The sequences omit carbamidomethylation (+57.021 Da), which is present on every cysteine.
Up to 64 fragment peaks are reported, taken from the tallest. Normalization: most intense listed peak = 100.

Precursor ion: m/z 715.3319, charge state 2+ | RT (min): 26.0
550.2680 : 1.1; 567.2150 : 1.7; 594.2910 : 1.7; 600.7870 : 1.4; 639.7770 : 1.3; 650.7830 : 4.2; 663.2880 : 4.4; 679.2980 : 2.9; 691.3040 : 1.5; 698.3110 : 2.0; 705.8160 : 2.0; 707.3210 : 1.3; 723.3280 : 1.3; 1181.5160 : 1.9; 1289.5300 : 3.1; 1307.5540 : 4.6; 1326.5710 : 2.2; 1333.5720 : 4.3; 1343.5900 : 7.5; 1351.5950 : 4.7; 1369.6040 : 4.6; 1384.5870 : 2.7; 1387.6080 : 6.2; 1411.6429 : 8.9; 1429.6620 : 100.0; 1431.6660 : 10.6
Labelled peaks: {"594.2910": "y5+", "691.3040": "y6-NH3+", "1429.6620": "prec+"}
Best candidate: ETQDLLNSCTVK plus a sodium ion in place of a proton (+21.982 Da), site not determined
ID confidence: 0.40
Alternative assignments: something else 0.60
Precursor neutral mass: 1428.649 Da

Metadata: Organism: Flavobacterium johnsoniae. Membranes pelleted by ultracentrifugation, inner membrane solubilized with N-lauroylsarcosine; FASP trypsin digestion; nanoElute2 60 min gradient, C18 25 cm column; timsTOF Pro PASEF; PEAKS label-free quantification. Enzyme: trypsin. The spectra were recorded on timsTOF Pro.